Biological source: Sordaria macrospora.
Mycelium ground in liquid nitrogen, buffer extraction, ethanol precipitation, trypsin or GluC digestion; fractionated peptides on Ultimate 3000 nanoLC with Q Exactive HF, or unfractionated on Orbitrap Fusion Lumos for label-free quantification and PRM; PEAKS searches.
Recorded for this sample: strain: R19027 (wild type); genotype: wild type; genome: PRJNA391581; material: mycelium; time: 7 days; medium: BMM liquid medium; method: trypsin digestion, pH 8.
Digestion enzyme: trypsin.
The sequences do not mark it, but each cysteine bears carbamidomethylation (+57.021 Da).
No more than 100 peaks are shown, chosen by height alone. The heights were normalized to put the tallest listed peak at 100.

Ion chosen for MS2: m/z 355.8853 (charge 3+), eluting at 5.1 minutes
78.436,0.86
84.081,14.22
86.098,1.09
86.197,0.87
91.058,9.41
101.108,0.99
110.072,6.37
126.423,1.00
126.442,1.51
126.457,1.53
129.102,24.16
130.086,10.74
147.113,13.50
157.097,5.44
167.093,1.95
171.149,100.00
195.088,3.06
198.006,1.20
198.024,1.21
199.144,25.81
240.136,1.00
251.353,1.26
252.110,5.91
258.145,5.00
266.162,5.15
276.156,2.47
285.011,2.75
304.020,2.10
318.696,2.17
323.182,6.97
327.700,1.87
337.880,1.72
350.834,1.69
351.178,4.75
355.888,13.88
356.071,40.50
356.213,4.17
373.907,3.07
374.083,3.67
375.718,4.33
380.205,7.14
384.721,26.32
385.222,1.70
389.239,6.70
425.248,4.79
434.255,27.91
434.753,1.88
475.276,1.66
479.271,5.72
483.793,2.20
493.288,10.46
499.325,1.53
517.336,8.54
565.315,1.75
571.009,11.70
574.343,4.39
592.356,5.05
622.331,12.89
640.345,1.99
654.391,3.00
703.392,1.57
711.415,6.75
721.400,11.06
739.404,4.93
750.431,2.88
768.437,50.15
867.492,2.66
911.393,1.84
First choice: VVVGGHKLEK (0.99)
Modified residues: none
Formula: C48H84N14O13
Theoretical neutral mass: 1064.6342 Da
Backbone bonds with an ion: 9 of 9
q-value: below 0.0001
Organism: Sordaria macrospora
Measured neutral mass: 1064.634 Da
Peak annotations: a(2) at 171.149 | y(7) at 768.437 | y(8) 2+ at 434.255 | y(7) 2+ at 384.721 | b(2) at 199.144 | y(1)-H2O at 129.102 | imm K-NH3 at 84.081 | p 3+ at 355.888 | y(1) at 147.113 | y(1)-NH3 at 130.086 | y(4) at 517.336 | internal GGHK at 380.205 | internal GHK at 323.182 | y(6) at 711.415 | y(3) at 389.239 | imm H at 110.072 | internal GGH at 252.110 | internal VG at 157.097 | internal HK at 266.162 | y(2)-H2O at 258.145 | y(8)-H2O 2+ at 425.248 | internal VGGH at 351.178 | y(7)-H2O 2+ at 375.718 | internal GH at 195.088 | y(5) at 654.391 | y(7)-H2O at 750.431 | y(2) at 276.156 | y(9) 2+ at 483.793 | y(5)-H2O 2+ at 318.696 | internal GH-CO at 167.093 | y(8) 2+ isotope at 434.753 | y(5) 2+ at 327.700 | y(7) 2+ isotope at 385.222 | y(9)-NH3 2+ at 475.276 | y(4)-H2O at 499.325 | imm L/I at 86.098 | imm K at 101.108